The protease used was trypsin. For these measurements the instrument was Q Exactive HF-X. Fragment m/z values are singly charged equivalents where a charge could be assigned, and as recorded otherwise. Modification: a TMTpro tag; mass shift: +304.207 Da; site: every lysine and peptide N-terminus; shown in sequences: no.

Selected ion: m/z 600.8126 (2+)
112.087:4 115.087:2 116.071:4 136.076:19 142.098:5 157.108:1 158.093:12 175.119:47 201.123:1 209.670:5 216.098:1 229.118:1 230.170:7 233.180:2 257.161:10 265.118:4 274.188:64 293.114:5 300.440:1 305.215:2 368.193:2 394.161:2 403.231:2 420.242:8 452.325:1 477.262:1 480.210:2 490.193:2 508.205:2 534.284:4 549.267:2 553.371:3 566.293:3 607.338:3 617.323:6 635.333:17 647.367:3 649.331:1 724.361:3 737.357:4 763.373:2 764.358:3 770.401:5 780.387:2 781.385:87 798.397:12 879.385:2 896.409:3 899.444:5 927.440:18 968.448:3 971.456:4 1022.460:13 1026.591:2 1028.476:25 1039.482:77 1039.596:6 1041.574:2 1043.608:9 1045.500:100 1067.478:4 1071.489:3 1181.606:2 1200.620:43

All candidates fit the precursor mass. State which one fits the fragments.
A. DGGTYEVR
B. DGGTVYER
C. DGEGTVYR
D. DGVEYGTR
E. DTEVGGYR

A - DGGTYEVR.

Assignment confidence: 0.99
What each peak is:
y7: 781.385
y2: 274.188
y1: 175.119
precursor: 1200.620
immonium Y: 136.076
b6: 927.440
b4: 635.333
b5: 798.397
y1-17: 158.093
y2-17: 257.161
b1: 420.242
b4-18: 617.323
a6: 899.444
internal-YE: 293.114
a5: 770.401
b3: 534.284
immonium R-17: 112.087
internal-TY: 265.118
y6: 724.361
y7-17: 764.358
y4: 566.293
a4: 607.338
b5-18: 780.387
intact tag: 305.215
y7-18: 763.373
internal-TYE: 394.161
y4-17: 549.267
y3: 403.231
internal-EV-28: 201.123
y1-18: 157.108
b2: 477.262
internal-EV: 229.118
internal-GGT: 216.098
y5-18: 649.331